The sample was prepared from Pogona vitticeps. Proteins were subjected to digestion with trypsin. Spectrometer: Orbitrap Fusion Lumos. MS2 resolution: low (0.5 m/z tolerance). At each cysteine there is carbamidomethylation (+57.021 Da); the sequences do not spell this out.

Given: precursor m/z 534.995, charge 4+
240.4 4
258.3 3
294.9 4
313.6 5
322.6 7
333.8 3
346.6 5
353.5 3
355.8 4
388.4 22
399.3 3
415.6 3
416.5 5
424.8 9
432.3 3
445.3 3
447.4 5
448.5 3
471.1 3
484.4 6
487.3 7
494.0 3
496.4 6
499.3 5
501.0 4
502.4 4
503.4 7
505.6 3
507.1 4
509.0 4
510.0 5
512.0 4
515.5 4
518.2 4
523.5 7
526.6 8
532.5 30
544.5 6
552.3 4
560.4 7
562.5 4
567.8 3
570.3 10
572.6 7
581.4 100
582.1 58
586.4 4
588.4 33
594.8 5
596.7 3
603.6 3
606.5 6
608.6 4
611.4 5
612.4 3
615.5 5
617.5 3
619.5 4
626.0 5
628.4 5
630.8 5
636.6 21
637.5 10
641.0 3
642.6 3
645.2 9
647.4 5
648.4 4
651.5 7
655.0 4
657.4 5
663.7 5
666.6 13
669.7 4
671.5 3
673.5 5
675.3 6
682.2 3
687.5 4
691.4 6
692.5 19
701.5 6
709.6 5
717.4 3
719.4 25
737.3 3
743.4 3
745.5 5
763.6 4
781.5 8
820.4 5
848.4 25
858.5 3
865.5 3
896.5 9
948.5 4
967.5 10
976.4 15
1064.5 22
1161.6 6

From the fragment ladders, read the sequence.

Charge 4+ and m/z 534.995 put the neutral mass of the precursor at 2135.951 Da.

y ions read from the C-terminal end; the starting point is water plus a proton (19.018):
y? 432.3: +413.3 = a gap, not read here
y? 503.4: +71.1 = A
y? 666.6: +163.2 = Y
y? 781.5: +114.9 = D
y? 896.5: +115.0 = D
y? 967.5: +71.0 = A
y? 1064.5: +97.0 = P
y? 1161.6: +97.1 = P
Mass difference, last y ion to MH+: 975.4 = a gap, not read here

From the N-terminus, the b series, with one proton (1.007) as its origin:
b? 487.3: +486.3 = a gap, not read here
b? 588.4: +101.1 = T
b? 719.4: +131.0 = M
b? 848.4: +129.0 = E
b? 976.4: +128.0 = K/Q

Reading, N- to C-terminus: [486.3]TME(K/Q)PPADDYA[413.3] (unresolved stretches are given as masses).

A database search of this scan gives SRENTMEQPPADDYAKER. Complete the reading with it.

486.3 Da is SREN, whose residues add up to 486.219.
413.3 Da is KER, whose residues add up to 413.239.
Peptide mass: 2135.954 Da (calculated).

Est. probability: 0.99
Peaks accounted for: 581.4 = y10²⁺ | 588.4 = b5 | 532.5 = y9²⁺ | 719.4 = b6 | 848.4 = b7 | 1064.5 = y9 | 976.4 = b8 | 666.6 = y5 | 570.3 = b5-H2O | 967.5 = y8 | 896.5 = y7 | 645.2 = y11²⁺ | 781.5 = y6 | 487.3 = b4 | 503.4 = y4 | 1161.6 = y10 | 432.3 = y3